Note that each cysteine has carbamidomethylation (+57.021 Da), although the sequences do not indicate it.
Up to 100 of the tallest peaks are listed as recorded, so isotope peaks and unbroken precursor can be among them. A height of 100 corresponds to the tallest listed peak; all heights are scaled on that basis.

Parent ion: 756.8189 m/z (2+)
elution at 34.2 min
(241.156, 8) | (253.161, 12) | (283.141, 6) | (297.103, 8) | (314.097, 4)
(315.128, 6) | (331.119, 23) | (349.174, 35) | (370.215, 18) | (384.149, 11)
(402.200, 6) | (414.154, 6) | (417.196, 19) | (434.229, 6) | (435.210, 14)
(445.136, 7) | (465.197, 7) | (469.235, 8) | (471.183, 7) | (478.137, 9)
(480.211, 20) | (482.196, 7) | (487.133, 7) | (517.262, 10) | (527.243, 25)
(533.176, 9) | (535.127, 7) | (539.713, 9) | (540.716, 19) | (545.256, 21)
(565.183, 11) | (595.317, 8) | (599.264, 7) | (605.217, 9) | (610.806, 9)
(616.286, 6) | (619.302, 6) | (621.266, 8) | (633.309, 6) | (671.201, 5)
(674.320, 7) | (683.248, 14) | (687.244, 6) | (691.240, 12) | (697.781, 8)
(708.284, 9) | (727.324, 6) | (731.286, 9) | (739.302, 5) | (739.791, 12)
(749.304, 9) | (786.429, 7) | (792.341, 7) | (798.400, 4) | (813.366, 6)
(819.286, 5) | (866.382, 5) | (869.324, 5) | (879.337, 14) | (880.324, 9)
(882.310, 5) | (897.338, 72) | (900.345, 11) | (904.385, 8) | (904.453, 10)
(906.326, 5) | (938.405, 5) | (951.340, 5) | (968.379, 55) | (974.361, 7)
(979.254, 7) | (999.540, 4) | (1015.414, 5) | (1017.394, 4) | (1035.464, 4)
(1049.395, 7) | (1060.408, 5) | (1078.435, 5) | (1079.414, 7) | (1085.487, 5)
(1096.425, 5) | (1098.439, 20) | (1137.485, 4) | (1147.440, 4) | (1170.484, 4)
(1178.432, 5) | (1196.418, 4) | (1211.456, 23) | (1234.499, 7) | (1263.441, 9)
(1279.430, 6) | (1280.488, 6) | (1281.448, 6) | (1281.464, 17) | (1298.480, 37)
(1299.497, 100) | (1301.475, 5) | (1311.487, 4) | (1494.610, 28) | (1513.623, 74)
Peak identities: [(315.13, "int DQA"), (349.17, "y3+"), (417.20, "b4+"), (480.21, "y4+"), (517.26, "a5+"), (527.24, "b5-H2O+"), (539.71, "y9-H2O++"), (545.26, "b5+"), (599.26, "b6-NH3+"), (616.29, "b6+"), (697.78, "y12-NH3++"), (879.34, "y7-H2O+"), (880.32, "y7-NH3+"), (897.34, "y7+"), (904.39, "b8+"), (951.34, "y8-NH3+"), (968.38, "y8+"), (1015.41, "b9-H2O+"), (1078.44, "y9-H2O+"), (1079.41, "y9-NH3+"), (1096.43, "y9+"), (1147.44, "b10-NH3+"), (1211.46, "y10+"), (1280.49, "y11-H2O+"), (1281.46, "y11-NH3+"), (1298.48, "y11+")]
Putative peptide: TLSDQACQEMDSK
Assignment confidence: firm, 99%
Mods: only the fixed ones; Chemical formula: C58H97N17O26S2; Calculated mass: 1511.6232 Da; Precursor mass error: +0.0 ppm; Explained intensity: 37%; Bond coverage: 8 of 12; Organism: Escherichia coli; Stretches of unproven order: T1-L2, C7-Q8, D11-K13

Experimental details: Species: Escherichia coli. Sample conditions: run type: fraction series; extract: tryptic digest, SCX StageTip fractionation; fraction: SCX fraction 2. The protease here was trypsin. Spectrometer: timsTOF Pro.